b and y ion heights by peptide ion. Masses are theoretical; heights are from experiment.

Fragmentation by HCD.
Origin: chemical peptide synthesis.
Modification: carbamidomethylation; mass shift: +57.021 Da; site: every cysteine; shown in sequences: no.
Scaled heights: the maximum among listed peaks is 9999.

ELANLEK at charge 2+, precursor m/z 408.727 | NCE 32
1. 147.113  3798 y1
2. 243.134  1500 b2
3. 276.155  3601 y2
4. 389.239  4199 y3
5. 428.214  700 b4
6. 503.282  4399 y4
7. 541.298  400 b5
8. 574.320  9999 y5
9. 687.404  600 y6

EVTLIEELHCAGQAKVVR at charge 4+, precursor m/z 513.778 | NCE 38
1. 175.119  3501 y1
2. 229.118  1300 b2
3. 251.179  200 y4^2+
4. 274.187  1200 y2
5. 330.166  300 b3
6. 373.256  3401 y3
7. 375.870  1899 y10^3+
8. 379.238  2099 y7^2+
9. 413.564  700 y11^3+
10. 414.756  1100 y8^2+
11. 494.771  3300 y9^2+
12. 499.593  1500 y13^3+
13. 501.351  2400 y4
14. 537.287  1300 y14^3+
15. 563.301  9999 y10^2+
16. 572.388  3000 y5
17. 619.843  2600 y11^2+
18. 684.364  2600 y12^2+
19. 685.377  800 b6
20. 700.446  800 y6
21. 748.886  5497 y13^2+
22. 757.468  4299 y7
23. 805.428  2900 y14^2+
24. 814.419  200 b7
25. 828.505  5600 y8
26. 988.536  8598 y9
27. 1125.595  2099 y10

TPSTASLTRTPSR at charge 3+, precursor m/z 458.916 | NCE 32
1. 175.119  400 y1
2. 199.108  600 b2
3. 359.204  300 y3
4. 415.746  100 y7^2+
5. 458.248  400 b9^2+
6. 459.262  900 y8^2+
7. 460.251  200 y4
8. 494.780  1600 y9^2+
9. 545.304  3100 y10^2+
10. 588.820  9999 y11^2+
11. 637.347  1899 y12^2+

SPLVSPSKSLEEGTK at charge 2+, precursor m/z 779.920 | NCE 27
1. 147.113  900 y1
2. 185.092  1100 b2
3. 298.176  6298 b3
4. 305.182  1400 y3
5. 397.245  4499 b4
6. 434.225  1800 y4
7. 484.277  2600 b5
8. 538.285  500 y10^2+
9. 581.801  2700 y11^2+
10. 631.335  2199 y12^2+
11. 676.351  300 y6
12. 687.877  2199 y13^2+
13. 736.404  2300 y14^2+
14. 763.383  900 y7
15. 891.478  300 y8
16. 978.510  400 y9
17. 1075.563  8598 y10
18. 1125.615  1200 b11
19. 1162.595  9999 y11
20. 1254.658  500 b12
21. 1261.663  1899 y12
22. 1374.747  500 y13
23. 1412.727  300 b14

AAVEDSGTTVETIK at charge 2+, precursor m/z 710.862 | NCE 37
1. 143.081  9999 b2
2. 147.113  4699 y1
3. 242.150  6801 b3
4. 260.197  2400 y2
5. 361.245  7402 y3
6. 371.193  900 b4
7. 490.287  7001 y4
8. 589.356  3601 y5
9. 690.403  3300 y6
10. 791.451  1899 y7
11. 848.472  4199 y8
12. 935.504  5600 y9
13. 1050.531  7997 y10
14. 1179.574  5000 y11
15. 1278.642  800 y12

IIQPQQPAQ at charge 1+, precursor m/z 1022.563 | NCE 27
1. 147.076  300 y1
2. 218.114  400 y2
3. 227.175  200 b2
4. 315.166  2400 y3
5. 355.234  1300 b3
6. 443.225  1800 y4
7. 452.287  100 b4
8. 571.283  200 y5
9. 580.345  1100 b5
10. 668.336  9999 y6
11. 708.404  3999 b6
12. 796.395  1100 y7
13. 805.457  200 b7
14. 876.494  400 b8

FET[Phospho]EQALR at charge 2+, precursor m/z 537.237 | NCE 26
1. 175.119  3501 y1
2. 244.153  200 y4^2+
3. 277.118  9999 b2
4. 288.203  1899 y2
5. 308.674  200 y5^2+
6. 359.240  4499 y3
7. 458.132  2199 b3
8. 463.703  900 y7^2+
9. 487.299  7201 y4
10. 587.175  400 b4
11. 616.341  6098 y5
12. 715.233  400 b5
13. 786.271  300 b6
14. 797.355  5800 y6
15. 926.398  2300 y7